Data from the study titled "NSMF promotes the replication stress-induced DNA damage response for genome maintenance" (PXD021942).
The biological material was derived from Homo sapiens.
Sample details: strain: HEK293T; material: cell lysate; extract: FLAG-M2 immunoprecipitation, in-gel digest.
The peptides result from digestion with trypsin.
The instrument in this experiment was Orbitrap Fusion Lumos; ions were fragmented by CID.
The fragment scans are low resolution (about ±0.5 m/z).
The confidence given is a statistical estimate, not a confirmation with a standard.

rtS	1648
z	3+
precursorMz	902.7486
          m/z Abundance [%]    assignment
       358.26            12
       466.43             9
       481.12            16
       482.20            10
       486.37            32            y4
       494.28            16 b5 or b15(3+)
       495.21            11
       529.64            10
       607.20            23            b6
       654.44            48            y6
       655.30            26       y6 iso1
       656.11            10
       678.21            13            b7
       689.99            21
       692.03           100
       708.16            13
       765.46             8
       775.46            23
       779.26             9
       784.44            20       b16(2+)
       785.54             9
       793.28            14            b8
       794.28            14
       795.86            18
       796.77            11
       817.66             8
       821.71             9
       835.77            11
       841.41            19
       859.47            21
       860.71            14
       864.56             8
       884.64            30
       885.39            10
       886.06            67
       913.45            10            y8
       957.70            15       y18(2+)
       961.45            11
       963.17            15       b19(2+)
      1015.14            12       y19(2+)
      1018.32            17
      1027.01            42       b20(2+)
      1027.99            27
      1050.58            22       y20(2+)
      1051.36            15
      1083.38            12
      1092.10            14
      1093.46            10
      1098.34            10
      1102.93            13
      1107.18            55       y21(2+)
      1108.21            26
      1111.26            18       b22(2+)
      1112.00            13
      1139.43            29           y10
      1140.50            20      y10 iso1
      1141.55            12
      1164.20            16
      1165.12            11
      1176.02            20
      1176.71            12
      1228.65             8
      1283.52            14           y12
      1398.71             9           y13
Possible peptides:
1. GADHLLADAYSGHDGSPEMQPAPQNK: 0.99
Mods: none | Chemical formula: C114H172N34O41S | Mass error: +3.7 ppm | Share of listed intensity explained: 38% | Bonds covered: 11 of 25 | Protein's organism: Homo sapiens | Specificity: one end was not made by the enzyme | Order not fixed by the main ion series: G1-L5, A9-H13, G15-S16, P17-E18, P21-A22, P23-K26